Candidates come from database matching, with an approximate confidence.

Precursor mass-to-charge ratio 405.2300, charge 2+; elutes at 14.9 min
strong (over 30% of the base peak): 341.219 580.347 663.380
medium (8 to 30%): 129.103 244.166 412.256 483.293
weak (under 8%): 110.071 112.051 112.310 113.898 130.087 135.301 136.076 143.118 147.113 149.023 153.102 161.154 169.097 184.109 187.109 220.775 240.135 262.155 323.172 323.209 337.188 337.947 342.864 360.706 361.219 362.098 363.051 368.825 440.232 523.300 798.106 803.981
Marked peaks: y1 +K at 147.113, y2 +P at 244.166, y3 +P at 341.219, y4 +A at 412.256, y5 +A at 483.293, y6 +P at 580.347, y1-H2O at 129.103, y1-NH3 at 130.087, y3-H2O at 323.209, y7-H2O at 663.380, y8-H2O 2+ at 360.706, internal PA at 169.097, internal PAA at 240.135, internal PAAP at 337.188
Candidates:
* AGTPAAPPK 99%
Matched intensity: 71%
Measured neutral mass: 808.445 Da
Residues the ladder does not order: A1-T3

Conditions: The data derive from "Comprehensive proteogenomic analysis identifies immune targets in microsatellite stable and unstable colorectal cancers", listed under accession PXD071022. Sample source (organism): Homo sapiens. Sample details: material: primary tumor tissue (colon); clinical group: gastrointestinal stromal tumor; extract: HLA class I peptides (W6/32 immunoprecipitation). The spectra come from peptides that were not subjected to protease digestion. Instrument for these spectra: Orbitrap Ascend.